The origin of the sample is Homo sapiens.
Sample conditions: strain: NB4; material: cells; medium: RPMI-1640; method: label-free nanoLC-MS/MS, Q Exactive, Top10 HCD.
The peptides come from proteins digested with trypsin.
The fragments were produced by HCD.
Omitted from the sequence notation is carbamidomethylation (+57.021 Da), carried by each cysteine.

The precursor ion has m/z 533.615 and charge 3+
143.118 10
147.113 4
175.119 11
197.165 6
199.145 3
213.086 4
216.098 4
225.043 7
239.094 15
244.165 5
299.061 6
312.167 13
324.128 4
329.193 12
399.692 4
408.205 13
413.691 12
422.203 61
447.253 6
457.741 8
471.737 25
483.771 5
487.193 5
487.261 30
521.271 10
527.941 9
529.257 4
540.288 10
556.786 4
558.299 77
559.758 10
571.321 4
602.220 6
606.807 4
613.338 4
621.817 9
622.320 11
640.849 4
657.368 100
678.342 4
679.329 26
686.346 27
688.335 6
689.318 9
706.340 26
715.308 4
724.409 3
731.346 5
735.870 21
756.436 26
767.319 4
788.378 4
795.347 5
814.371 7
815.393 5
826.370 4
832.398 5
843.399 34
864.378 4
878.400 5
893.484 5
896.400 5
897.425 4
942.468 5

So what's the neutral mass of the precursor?
Neutral mass: 1597.823 Da; formula: (m/z − 1.00728) × 3.

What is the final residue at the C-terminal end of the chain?
Arginine, written R.

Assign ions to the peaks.
175.12 → y1
329.19 → y3
487.26 → y5
558.30 → y6
657.37 → y7
756.44 → y8
447.25 → y9++
540.29 → y11++
621.82 → y12++
679.33 → y13++
735.87 → y14++
706.34 → b6
843.40 → b7
422.20 → b7++
942.47 → b8
471.74 → b8++
521.27 → b9++
556.79 → b10++
312.17 → y3-NH3
688.34 → b6-H2O
689.32 → b6-NH3
826.37 → b7-NH3
413.69 → b7-NH3++
678.34 → a6
527.94 → parent-NH3+++
199.15 → int(VV)
324.13 → int(GQ(deam)H)
487.19 → int(YGQ(deam)H)
622.32 → y12++ iso1

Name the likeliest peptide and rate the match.
KLDYGQ(deam)HVVAGTPGR, 99%

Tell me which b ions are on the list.
b6, b7, b8, b9 and b10.

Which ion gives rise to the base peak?
m/z 657.368 is y7: the last 7 residues (VAGTPGR), charge 1+.

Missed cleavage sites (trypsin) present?
Yes, 1; the enzyme did not cut after K1.

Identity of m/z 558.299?
The signal at m/z 558.299 corresponds to y6, namely the last 6 residues (AGTPGR), charge 1+.